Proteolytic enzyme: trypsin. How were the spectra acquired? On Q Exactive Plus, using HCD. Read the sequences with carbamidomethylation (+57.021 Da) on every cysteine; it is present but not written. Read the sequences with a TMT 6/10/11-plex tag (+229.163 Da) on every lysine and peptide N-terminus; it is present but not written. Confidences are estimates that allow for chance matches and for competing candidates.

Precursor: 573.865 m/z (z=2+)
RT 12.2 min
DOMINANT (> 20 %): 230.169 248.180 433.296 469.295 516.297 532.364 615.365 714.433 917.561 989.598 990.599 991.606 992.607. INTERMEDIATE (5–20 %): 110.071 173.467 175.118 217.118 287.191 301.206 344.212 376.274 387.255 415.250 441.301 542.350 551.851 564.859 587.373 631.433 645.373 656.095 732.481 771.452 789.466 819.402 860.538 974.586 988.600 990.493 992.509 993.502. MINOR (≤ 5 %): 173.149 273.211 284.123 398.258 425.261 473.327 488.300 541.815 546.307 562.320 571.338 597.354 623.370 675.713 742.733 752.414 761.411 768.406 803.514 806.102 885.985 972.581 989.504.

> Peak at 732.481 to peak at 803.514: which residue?
Here the gap is 71.033, a match for alanine (A) with its residue mass of 71.037.

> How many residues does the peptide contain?
The peptide has 8 residues.

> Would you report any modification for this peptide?
No reportable modification.

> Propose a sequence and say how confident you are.
GGATVVGK 0.99

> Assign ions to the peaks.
[(376.274, "y1 +K"), (433.296, "y2 +G"), (532.364, "y3 +V"), (631.433, "y4 +V"), (732.481, "y5 +T"), (803.514, "y6 +A"), (860.538, "y7 +G"), (287.191, "b1 +G"), (344.212, "b2 +G"), (415.250, "b3 +A"), (516.297, "b4 +T"), (615.365, "b5 +V"), (714.433, "b6 +V"), (771.452, "b7 +G"), (597.354, "b5-H2O"), (387.255, "a3"), (488.300, "a4"), (587.373, "a5"), (564.859, "parent-H2O^2"), (230.169, "intact tag")]

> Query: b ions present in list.
b1, b2, b3, b4, b5, b6 and b7.